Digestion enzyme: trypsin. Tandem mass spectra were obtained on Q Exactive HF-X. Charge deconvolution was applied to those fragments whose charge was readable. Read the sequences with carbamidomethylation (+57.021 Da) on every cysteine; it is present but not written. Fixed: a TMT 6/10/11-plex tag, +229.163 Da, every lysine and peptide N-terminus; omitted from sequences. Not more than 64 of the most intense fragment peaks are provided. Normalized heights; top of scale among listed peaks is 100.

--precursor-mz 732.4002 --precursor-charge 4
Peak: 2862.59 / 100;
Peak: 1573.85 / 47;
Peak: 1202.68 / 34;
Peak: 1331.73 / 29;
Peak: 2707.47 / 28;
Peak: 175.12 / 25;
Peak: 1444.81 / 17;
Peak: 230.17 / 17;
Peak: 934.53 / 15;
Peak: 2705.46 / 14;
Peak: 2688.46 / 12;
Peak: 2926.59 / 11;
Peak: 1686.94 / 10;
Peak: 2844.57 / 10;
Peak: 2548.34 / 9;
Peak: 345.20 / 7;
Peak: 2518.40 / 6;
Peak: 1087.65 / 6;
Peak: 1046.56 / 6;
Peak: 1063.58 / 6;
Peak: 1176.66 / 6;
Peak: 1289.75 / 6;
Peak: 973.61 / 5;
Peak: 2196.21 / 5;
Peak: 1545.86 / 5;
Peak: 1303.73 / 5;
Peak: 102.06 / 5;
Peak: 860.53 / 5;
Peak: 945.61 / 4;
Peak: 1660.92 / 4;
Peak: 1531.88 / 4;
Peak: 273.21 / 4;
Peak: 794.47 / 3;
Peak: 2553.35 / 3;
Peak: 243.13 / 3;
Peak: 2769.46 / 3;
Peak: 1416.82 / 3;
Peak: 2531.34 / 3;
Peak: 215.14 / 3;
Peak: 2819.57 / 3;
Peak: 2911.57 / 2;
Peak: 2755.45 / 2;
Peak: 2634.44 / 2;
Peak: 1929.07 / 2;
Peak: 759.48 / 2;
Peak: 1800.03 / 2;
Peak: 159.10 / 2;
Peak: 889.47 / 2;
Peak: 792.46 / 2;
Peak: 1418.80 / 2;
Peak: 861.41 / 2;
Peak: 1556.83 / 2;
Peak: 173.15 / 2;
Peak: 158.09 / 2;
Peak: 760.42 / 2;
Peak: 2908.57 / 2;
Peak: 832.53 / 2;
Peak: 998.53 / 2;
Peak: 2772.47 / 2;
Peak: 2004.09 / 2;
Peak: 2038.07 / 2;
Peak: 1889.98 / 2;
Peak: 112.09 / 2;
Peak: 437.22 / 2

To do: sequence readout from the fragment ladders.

The precursor at m/z 732.4002 with charge 4+ has a neutral mass of 2925.572 Da.

Stepping through the y ions from the C-terminus, beginning from water plus a proton (19.018):
y1 175.12: +156.10 = R
y3 437.22: +262.10 = tentatively D + F, or M + M, order unknown
y4 794.47: +357.25 = K(+229.16)
y6 998.53: +204.06 = tentatively G + M(+15.99), order unknown
Subtract the last y ion from the whole peptide (MH+): 1928.05 = an unresolved gap

Stepping through the b ions from the N-terminus, beginning from a proton (1.007):
b1 345.20: +344.19 = D with the terminal +229.16
b3 759.48: +414.28 = tentatively G + K(+229.16), order unknown
b4 860.53: +101.05 = T
b5 973.61: +113.08 = L/I
b6 1087.65: +114.04 = N
b7 1202.68: +115.03 = D
b8 1331.73: +129.05 = E
b9 1444.81: +113.08 = L/I
b10 1573.85: +129.04 = E
b11 1686.94: +113.09 = L/I
b12 1800.03: +113.09 = L/I
b13 1929.07: +129.04 = E

Combined: D(414.28 Da)TLNDELELLE(204.06 Da)K(262.10 Da)R. These steps give only the mass of each gap. I and L are not distinguished.

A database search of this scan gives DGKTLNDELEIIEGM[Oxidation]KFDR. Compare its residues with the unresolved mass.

The gap of 414.28 is GK[TMT6plex], calculated 414.279.
The gap of 204.06 is GM[Oxidation], calculated 204.057.
The gap of 262.10 is FD, calculated 262.095.
Total: 2925.573 Da calculated, 2925.572 Da from the precursor.

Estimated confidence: confident, 99%
Ions assigned:
y1: 175.12
y3: 437.22
y4: 794.47
y6: 998.53
b1: 345.20
b3: 759.48
b4: 860.53
b5: 973.61
b6: 1087.65
b7: 1202.68
b8: 1331.73
b9: 1444.81
b10: 1573.85
b11: 1686.94
b12: 1800.03
b13: 1929.07
y1-NH3: 158.09
y6-CH4SO: 934.53
y7-CH4SO: 1063.58
y8-CH4SO: 1176.66
y9-CH4SO: 1289.75
y10-CH4SO: 1418.80
y11-CH4SO: 1531.88
y12-CH4SO: 1660.92
y14-CH4SO: 1889.98
y18-CH4SO: 2518.40
b10-NH3: 1556.83
a4: 832.53
a5: 945.61
a8: 1303.73
a9: 1416.82
a10: 1545.86
p: 2926.59
imm. E: 102.06
imm. R-NH3: 112.09
cleaved tag: 230.17